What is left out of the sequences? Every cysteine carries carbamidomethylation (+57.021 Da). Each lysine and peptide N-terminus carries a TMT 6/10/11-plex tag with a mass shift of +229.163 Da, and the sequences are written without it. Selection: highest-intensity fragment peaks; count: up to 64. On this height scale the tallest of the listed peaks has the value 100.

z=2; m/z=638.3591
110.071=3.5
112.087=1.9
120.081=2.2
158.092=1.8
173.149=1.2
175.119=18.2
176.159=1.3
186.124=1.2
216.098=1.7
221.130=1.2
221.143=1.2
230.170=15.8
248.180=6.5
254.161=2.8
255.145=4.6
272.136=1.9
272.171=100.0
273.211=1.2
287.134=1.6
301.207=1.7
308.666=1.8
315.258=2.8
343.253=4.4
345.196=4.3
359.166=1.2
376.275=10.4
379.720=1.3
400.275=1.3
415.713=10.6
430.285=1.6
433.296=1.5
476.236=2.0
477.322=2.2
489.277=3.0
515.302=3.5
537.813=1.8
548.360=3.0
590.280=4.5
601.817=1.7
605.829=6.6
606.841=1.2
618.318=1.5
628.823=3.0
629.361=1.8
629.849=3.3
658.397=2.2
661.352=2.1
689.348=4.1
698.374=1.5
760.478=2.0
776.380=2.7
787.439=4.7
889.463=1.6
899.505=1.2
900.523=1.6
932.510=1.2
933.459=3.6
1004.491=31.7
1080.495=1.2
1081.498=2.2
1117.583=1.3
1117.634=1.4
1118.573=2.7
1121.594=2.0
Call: ISVEEISNR
Probability: 99%
Modified residues: only the fixed ones | Elemental formula: C51[13C]4H95N14[15N]O19 | Precursor mass error: +0.3 ppm | Intensity explained: 22% | Bond coverage: 6 of 8 | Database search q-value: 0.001 | Cleavage: one end was not made by the enzyme
Marked peaks: 112.087 is Imm-R-NH3; 158.092 is y1-NH3; 175.119 is y1; 230.170 is intact tag; 272.136 is y2-NH3; 315.258 is a1; 343.253 is b1; 359.166 is y3-NH3; 430.285 is b2; 489.277 is y4; 618.318 is y5; 629.849 is precursor-NH3++; 658.397 is b4; 787.439 is b5; 900.523 is b6; 933.459 is y8

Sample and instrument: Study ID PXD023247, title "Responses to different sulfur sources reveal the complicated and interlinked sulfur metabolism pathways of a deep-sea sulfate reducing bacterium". Organism(s): Oceanidesulfovibrio marinus. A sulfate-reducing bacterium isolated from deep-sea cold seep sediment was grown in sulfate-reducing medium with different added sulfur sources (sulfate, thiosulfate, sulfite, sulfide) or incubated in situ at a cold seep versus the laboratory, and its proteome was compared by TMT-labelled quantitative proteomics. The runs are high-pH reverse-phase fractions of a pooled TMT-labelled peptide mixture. Proteolysis was carried out with trypsin. Acquired on Q Exactive Plus with HCD.